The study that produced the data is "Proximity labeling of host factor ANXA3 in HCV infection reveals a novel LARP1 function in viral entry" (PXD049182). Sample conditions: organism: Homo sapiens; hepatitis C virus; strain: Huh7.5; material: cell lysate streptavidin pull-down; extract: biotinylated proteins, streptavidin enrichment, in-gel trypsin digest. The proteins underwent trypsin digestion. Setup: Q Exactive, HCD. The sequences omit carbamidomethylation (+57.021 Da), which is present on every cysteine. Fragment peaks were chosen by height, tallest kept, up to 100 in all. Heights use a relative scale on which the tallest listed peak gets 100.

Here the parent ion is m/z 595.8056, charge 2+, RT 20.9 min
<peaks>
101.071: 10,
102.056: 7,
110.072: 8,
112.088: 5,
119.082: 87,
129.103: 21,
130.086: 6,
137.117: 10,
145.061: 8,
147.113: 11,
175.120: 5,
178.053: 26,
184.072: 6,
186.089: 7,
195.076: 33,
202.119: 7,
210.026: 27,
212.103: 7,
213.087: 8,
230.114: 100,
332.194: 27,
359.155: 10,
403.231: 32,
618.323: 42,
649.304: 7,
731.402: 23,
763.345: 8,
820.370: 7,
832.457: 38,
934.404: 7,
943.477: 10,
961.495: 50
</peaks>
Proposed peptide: TQETLSQAGQK
Estimated probability: 0.99
Chemical formula: C48H83N15O20
Calculated mass: 1189.5939 Da
Explained intensity: 63%
Cleavages seen: 7 of 10
Explained peaks:
230.114	b2
961.495	y9
618.323	y6
832.457	y8
403.231	y4
332.194	y3
731.402	y7
129.103	y1-H2O
147.113	y1
359.155	b3
943.477	y9-H2O
101.071	imm(Q)
213.087	b2-NH3
102.056	imm(E)
212.103	b2-H2O
186.089	int(GQ)
202.119	a2
130.086	y1-NH3